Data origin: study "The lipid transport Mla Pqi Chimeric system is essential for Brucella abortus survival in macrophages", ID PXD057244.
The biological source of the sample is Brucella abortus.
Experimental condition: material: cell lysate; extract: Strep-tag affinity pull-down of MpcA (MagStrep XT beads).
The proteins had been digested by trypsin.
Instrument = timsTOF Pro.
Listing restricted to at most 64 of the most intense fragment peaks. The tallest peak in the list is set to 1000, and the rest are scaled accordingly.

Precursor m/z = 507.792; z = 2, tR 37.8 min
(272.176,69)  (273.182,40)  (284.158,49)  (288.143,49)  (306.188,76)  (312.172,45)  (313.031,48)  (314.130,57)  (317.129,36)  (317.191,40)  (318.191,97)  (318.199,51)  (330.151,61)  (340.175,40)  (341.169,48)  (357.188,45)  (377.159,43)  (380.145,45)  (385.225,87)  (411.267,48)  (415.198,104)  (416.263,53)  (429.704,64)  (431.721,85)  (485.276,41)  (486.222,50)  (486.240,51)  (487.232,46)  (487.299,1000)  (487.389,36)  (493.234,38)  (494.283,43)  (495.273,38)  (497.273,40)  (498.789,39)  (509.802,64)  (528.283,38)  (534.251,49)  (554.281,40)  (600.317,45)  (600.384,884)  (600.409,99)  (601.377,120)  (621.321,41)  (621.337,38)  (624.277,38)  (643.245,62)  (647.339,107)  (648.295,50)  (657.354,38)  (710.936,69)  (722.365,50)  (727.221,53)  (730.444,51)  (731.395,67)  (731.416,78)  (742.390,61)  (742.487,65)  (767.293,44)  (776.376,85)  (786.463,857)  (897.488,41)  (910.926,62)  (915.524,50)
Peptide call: VEWIGLAAR, 0.99
Formula: C47H75N13O12
Theoretical neutral mass: 1013.5658 Da
Cleavages seen: 4 of 8
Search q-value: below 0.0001
Protein's organism: Brucella abortus
Precursor neutral mass: 1013.569 Da
Order not shown by the fragments: V1-E2, G5-L6, A7-R9
Fragment ions: y(5) (487.299), y(6) (600.384), y(7) (786.463), b(3) (415.198), y(7)-NH3^2 (385.225), y(8)-H2O (897.488), y(3) (317.191), precursor-H2O^2 (498.789), b(4) (528.283)